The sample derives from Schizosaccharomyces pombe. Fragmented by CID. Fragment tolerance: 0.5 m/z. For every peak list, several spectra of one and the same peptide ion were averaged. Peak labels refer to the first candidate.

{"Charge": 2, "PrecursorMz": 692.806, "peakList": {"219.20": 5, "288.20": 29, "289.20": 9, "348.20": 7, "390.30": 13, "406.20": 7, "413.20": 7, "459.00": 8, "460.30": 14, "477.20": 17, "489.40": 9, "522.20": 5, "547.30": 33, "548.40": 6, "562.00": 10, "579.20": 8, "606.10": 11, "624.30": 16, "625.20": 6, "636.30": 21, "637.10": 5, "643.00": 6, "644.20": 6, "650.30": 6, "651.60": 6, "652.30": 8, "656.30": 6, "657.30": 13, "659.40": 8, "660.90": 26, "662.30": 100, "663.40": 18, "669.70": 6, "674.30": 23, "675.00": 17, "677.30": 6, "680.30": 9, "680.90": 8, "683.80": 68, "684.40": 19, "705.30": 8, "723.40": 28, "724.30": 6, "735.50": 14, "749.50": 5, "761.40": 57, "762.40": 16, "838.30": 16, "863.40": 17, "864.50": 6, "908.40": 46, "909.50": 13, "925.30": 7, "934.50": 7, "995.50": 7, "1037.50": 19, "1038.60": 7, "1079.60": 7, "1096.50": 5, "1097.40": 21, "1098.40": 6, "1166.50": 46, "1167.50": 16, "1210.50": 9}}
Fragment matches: 219.20 (b2); 288.20 (y2); 348.20 (b3); 460.30 (y4); 477.20 (b4); 547.30 (y5); 548.40 (y5 isotope); 624.30 (b5); 625.20 (b5 isotope); 657.30 (y11++); 662.30 (y6); 663.40 (y6 isotope); 683.80 (precursor-H2O++); 705.30 (b6-H2O); 723.40 (b6); 724.30 (b6 isotope); 761.40 (y7); 762.40 (y7 isotope); 838.30 (b7); 908.40 (y8); 909.50 (y8 isotope); 925.30 (b8); 1037.50 (y9); 1038.60 (y9 isotope); 1097.40 (b10); 1098.40 (b10 isotope); 1166.50 (y10); 1167.50 (y10 isotope); 1210.50 (b11)
Likeliest peptide: AM(ox)EEFVDSGDIR
Estimated confidence: 0.99
Alternatives: -
Mods: oxidation on M2
Chemical formula: C57H89N15O23S
Cleavages seen: 10 of 11